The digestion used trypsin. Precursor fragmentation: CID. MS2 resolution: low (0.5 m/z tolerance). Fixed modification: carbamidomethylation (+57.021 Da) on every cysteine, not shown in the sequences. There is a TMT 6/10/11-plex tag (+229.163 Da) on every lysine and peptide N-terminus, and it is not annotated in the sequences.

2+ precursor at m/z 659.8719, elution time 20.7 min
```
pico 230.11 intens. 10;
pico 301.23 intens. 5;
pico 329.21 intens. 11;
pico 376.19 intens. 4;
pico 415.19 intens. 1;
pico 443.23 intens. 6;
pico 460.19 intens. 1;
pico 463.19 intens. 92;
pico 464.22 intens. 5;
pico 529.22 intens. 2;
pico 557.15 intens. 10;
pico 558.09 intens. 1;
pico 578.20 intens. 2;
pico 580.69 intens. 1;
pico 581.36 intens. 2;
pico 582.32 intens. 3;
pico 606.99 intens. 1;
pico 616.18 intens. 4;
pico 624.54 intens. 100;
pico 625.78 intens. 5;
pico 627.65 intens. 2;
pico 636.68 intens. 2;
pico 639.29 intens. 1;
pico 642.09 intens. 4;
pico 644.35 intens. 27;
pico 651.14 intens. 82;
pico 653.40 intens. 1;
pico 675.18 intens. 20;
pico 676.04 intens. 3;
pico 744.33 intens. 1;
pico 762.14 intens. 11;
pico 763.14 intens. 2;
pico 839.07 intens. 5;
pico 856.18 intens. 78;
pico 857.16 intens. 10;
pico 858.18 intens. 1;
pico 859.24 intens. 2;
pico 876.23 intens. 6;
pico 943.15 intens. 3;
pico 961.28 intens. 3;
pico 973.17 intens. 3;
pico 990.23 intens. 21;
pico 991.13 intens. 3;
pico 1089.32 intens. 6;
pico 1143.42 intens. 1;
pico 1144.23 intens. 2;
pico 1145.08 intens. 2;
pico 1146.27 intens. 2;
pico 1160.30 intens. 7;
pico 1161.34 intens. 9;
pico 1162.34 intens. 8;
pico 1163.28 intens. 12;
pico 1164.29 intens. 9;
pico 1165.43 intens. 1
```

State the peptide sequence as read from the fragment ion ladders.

The 2+ precursor at m/z 659.8719 corresponds to a neutral mass of 1317.729 Da.

y series, reading in from the C-terminus, initial value water plus a proton (19.018):
y1 376.19: +357.17 = K(+229.16)
y2 463.19: +87.00 = S
y3 578.20: +115.01 = D
y4 675.18: +96.98 = P
y5 762.14: +86.96 = S
y6 876.23: +114.09 = N
y7 990.23: +114.00 = N
End of the y ladder to MH+: 328.51 = V with the terminal +229.16

Beginning at a proton (1.007), read the b ions from the N-terminus:
b1 329.21: +328.20 = V with the terminal +229.16
b2 443.23: +114.02 = N
b3 557.15: +113.92 = N
b4 644.35: +87.20 = S
b6 856.18: +211.83 = a gap that may be D + P, or L/I + V (this step gives no order)
b7 943.15: +86.97 = S
Delta (MH+ - H2O - last b): 357.58 = K(+229.16)

Match: VNNSPDSK, calculated mass 1317.729 Da.

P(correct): 99%
Marked peaks: 463.19 -> y2+ | 856.18 -> b6+ | 644.35 -> b4+ | 990.23 -> y7+ | 675.18 -> y4+ | 329.21 -> b1+ | 762.14 -> y5+ | 557.15 -> b3+ | 857.16 -> b6+ M+1 | 876.23 -> y6+ | 443.23 -> b2+ | 464.22 -> y2+ M+1 | 301.23 -> a1+ | 616.18 -> a4+ | 376.19 -> y1+ | 991.13 -> y7+ M+1 | 676.04 -> y4+ M+1 | 973.17 -> y7-NH3+ | 943.15 -> b7+ | 763.14 -> y5+ M+1 | 578.20 -> y3+ | 558.09 -> b3+ M+1